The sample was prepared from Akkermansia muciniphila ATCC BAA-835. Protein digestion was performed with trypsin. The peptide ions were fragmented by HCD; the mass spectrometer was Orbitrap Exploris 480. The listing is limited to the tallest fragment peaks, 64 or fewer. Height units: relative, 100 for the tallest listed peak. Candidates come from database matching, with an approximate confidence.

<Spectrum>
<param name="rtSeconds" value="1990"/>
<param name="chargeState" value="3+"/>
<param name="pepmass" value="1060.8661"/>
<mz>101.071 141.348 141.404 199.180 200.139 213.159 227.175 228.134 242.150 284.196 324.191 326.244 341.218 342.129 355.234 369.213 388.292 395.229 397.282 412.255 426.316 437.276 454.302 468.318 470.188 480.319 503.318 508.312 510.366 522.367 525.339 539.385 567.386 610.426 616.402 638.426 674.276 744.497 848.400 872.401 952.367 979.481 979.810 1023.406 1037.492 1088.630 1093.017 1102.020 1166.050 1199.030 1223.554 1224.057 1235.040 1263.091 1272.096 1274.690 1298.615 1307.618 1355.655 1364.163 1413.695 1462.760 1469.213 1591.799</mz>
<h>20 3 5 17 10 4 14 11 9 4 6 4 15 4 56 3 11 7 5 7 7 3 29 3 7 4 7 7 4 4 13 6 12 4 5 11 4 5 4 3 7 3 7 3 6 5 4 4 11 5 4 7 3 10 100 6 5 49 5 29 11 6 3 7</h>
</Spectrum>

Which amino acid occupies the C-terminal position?
The residue is lysine (K).

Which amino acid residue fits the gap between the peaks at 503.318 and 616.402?
The gap amounts to 113.084; the matching residue is leucine or isoleucine (L/I) at residue mass 113.084.

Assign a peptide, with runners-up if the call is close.
  LLQVLAPDEQGFYDEGMGETNEKIDKLK: 0.99

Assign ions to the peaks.
101.07 [immonium Q], 199.18 [a2], 200.14 [int. QV-28], 213.16 [int. VL], 227.18 [b2], 228.13 [int. QV], 242.15 [int. LQ], 284.20 [int. VLA], 341.22 [int. LQV], 342.13 [int. PDE], 355.23 [b3], 388.29 [y3], 412.26 [int. QVLA], 437.28 [y7^2], 454.30 [b4], 470.19 [int. PDEQ], 503.32 [y4], 567.39 [b5], 610.43 [a6], 616.40 [y5], 638.43 [b6], 674.28 [int. PDEQGF], 744.50 [y6], 1037.49 [y18^2], 1088.63 [y9], 1093.02 [y19-17^2], 1166.05 [y20^2], 1223.55 [y21^2], 1224.06 [y21^2 13C], 1274.69 [y11], 1462.76 [y13], 1591.80 [y14]

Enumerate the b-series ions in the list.
b2, b3, b4, b5 and b6.

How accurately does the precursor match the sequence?
The deviation from the calculated m/z of 1060.8638 is +2.1 ppm.

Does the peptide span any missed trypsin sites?
2, located after K23 and K26.

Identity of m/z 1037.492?
m/z 1037.492: y18^2, the last 18 residues (GFYDEGMGETNEKIDKLK), charge 2+.